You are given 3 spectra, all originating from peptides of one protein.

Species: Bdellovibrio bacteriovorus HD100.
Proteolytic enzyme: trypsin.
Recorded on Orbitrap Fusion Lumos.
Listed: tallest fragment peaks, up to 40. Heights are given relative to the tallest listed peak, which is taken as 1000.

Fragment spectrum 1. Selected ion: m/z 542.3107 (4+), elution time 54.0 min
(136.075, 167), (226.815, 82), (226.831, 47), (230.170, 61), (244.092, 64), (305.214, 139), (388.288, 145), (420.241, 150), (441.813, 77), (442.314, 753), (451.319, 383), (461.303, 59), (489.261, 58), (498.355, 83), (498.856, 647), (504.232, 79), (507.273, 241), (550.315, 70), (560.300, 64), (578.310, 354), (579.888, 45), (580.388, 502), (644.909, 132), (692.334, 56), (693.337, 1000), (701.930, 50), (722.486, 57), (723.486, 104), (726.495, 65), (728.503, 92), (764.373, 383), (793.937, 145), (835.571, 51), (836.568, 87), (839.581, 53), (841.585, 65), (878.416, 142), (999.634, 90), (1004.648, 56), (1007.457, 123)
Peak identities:
y1	451.319
y2(2+)	442.314
y3(2+)	498.856
y4(2+)	580.388
y5(2+)	644.909
y6(2+)	701.930
b1	420.241
b2	507.273
b3	578.310
b4	693.337
b5	764.373
b6	878.416
b7	1007.457
b2-H2O	489.261
b3-H2O	560.300
a3	550.315
NE internal	244.092
imm Y	136.075
intact tag	305.214
Best hit: (tmtpro)-DSADANEYLK(tmtpro)K(tmtpro)
Confidence: 99%

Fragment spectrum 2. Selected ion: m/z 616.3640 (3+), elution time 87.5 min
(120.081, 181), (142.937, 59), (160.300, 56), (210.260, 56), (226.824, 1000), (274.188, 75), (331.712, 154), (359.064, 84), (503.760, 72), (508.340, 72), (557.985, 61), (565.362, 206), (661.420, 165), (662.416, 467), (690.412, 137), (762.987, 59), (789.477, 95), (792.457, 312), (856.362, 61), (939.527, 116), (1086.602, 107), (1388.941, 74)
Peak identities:
y2	508.340
y3	565.362
y4	662.416
y4(2+)	331.712
b4	661.420
b5	792.457
b6	939.527
b7	1086.602
imm F	120.081
Best hit: (tmtpro)-VTVGMFFVPGGK(tmtpro)
Confidence: 99%

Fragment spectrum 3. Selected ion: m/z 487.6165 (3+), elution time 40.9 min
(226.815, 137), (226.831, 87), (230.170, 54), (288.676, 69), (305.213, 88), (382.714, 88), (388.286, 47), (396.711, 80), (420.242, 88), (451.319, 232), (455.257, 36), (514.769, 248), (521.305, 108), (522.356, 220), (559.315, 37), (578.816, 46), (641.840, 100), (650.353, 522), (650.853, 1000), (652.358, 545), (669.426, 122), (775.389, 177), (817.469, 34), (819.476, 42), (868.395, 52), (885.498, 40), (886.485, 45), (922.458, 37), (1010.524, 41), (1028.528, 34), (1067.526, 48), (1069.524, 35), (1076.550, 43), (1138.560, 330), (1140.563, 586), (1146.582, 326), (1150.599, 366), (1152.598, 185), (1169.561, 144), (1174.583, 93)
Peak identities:
y1	451.319
y2	522.356
y3	669.426
y5	885.498
y6(2+)	521.305
b1	420.242
b2(2+)	288.676
b4(2+)	396.711
b6	1010.524
b2-NH3	559.315
b4-NH3	775.389
b5-NH3	922.458
intact tag	305.213
Best hit: (tmtpro)-DRSEFAK(tmtpro)
Confidence: 99%

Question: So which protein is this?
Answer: Tail-specific protease (prc, Q6MP94).

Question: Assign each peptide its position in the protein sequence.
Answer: DRSEFAK (116-122), DSADANEYLKK (149-159), VTVGMFFVPGGK (501-512).

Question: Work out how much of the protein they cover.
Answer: 30/673 residues (4%).